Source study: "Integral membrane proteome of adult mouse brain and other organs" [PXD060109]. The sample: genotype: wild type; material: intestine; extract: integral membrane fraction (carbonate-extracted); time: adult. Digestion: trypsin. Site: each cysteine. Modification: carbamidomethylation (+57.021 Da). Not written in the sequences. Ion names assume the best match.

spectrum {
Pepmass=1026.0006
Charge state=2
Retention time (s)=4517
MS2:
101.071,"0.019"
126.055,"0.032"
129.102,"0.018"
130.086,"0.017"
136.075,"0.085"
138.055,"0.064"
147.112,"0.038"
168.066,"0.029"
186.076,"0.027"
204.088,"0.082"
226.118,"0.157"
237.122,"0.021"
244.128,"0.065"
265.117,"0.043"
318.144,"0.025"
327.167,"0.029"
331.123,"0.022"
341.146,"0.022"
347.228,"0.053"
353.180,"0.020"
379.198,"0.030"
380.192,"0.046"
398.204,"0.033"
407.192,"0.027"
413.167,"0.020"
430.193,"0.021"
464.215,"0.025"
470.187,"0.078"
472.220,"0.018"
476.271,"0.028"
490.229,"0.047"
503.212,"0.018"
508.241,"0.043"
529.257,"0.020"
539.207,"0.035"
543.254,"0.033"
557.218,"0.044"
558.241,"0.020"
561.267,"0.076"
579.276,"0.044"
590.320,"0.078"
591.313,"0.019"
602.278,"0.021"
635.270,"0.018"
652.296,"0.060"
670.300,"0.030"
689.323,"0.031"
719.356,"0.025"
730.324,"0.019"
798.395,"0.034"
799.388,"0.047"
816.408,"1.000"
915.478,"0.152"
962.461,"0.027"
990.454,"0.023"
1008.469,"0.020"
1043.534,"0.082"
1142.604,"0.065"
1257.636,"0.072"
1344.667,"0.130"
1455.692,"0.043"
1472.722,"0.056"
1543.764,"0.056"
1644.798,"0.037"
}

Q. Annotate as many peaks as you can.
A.
ion	m/z
y1+ +K	147.11
y3+ +SI	347.23
y4+ +E	476.27
y6+ +EN	719.36
y7+ +P	816.41
y8+ +V	915.48
y9+ +Q	1043.53
y10+ +V	1142.60
y11+ +D	1257.64
y12+ +S	1344.67
y13+ +Q	1472.72
y14+ +A	1543.76
y15+ +T	1644.80
b3+ +GSV	244.13
b4+ +Y	407.19
b5+ +T	508.24
b6+ +A	579.28
b10+	1008.47
y1-H2O+	129.10
y1-NH3+	130.09
y7-H2O+	798.40
y7-NH3+	799.39
y13-NH3+	1455.69
b3-H2O+	226.12
b5-H2O+	490.23
b6-H2O+	561.27
b7-H2O+	689.32
b10-H2O+	990.45
a4+	379.20
YT-CO internal	237.12
YT internal	265.12
QSD internal	331.12
PEN internal	341.15
QSDV internal	430.19
YTAQ internal	464.22
PENE internal	470.19
PENES internal	557.22
PENESI internal	670.30
Q immonium	101.07
Y immonium	136.08

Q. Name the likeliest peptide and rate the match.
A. GSVYTAQSDVQVPENESIK
Confidence: confident

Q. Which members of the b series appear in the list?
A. b3, b4, b5, b6 and b10.

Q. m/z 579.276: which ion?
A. The peak at m/z 579.276 belongs to b6+, i.e. the first 6 residues (GSVYTA), charge 1+.